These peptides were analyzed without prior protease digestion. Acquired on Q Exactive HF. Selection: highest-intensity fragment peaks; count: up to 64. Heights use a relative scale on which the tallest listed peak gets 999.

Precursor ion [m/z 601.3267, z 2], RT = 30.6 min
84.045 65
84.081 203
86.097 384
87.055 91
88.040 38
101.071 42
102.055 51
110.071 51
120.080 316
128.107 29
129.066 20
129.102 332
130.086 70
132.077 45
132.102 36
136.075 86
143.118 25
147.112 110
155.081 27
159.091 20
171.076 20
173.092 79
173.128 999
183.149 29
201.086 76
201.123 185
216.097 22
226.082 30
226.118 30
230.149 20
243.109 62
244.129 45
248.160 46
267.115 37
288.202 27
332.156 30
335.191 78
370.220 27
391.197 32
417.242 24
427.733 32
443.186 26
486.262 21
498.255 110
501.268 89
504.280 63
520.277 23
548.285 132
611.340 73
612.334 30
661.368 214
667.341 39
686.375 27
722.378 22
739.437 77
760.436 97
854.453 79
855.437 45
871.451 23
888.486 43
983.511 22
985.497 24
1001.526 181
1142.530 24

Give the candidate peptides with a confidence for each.
SIFDKIYSTK (0.99)

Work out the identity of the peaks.
84.081 [immonium K-NH3], 86.097 [immonium L/I], 88.040 [immonium D], 120.080 [immonium F], 129.102 [y1-H2O], 130.086 [y1-NH3], 136.075 [immonium Y], 147.112 [y1], 173.128 [a2], 201.123 [b2], 230.149 [y2-H2O], 244.129 [internal DK], 248.160 [y2], 335.191 [y3], 370.220 [y6++], 391.197 [internal FDK], 427.733 [y7++], 498.255 [y4], 501.268 [y8++], 504.280 [internal IFDK], 520.277 [internal DKIY], 611.340 [y5], 739.437 [y6], 854.453 [y7], 983.511 [y8-H2O], 1001.526 [y8]

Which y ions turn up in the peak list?
y1, y2, y3, y4, y5, y6, y7 and y8.